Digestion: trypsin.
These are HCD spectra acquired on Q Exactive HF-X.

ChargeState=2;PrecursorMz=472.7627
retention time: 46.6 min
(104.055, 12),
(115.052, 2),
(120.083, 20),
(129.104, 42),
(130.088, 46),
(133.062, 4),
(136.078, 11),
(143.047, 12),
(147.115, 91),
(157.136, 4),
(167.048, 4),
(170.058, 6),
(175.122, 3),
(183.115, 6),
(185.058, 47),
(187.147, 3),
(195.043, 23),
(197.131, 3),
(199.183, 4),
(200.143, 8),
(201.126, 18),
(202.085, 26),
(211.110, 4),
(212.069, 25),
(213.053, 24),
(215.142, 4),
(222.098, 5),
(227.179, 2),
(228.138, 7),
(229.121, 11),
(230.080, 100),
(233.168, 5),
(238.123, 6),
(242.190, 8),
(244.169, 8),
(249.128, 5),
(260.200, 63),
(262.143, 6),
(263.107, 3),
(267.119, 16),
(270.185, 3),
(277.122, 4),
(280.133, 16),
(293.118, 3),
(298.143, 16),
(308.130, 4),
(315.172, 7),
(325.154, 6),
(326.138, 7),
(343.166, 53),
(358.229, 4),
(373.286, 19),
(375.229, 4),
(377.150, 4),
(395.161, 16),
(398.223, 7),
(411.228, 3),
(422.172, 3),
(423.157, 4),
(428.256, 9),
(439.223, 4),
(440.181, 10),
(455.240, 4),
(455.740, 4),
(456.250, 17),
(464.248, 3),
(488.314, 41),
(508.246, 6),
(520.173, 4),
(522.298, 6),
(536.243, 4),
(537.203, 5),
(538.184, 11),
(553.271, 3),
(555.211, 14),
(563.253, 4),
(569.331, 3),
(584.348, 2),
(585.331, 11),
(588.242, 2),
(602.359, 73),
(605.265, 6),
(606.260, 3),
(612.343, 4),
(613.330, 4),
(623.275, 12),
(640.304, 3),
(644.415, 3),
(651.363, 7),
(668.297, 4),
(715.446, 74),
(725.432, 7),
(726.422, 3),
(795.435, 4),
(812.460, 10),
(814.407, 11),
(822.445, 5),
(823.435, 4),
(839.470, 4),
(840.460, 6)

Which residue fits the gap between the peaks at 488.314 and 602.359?
Gap 114.045: asparagine (N), residue mass 114.043.

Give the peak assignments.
{"y1-H2O": 129.10, "y1-NH3": 130.09, "y1": 147.12, "IL-CO internal": 199.18, "NL-CO internal": 200.14, "DI-CO internal": 201.13, "a2": 202.09, "b2-H2O": 212.07, "b2-NH3": 213.05, "IL internal": 227.18, "NL internal": 228.14, "DI internal": 229.12, "b2": 230.08, "y2-H2O": 242.19, "y2": 260.20, "a3": 315.17, "b3-H2O": 325.15, "b3-NH3": 326.14, "b3": 343.17, "y6++": 358.23, "y3": 373.29, "b4-NH3": 440.18, "LNDI internal": 456.25, "precursor-NH3++": 464.25, "y4": 488.31, "b5-NH3": 555.21, "y5-H2O": 584.35, "y5-NH3": 585.33, "y5": 602.36, "b6-NH3": 668.30, "y6": 715.45, "y7-NH3": 812.46}

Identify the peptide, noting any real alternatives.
{"DNLNDILK": "high"}

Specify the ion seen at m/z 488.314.
The signal at m/z 488.314 is annotated y4: the last 4 residues (DILK), charge 1+.

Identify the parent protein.
Asp23/Gls24 family envelope stress response protein (CKN69_10820, A0A2R8A0N3, Carnobacterium divergens), residues 44 to 51 (shared; other genes: 1).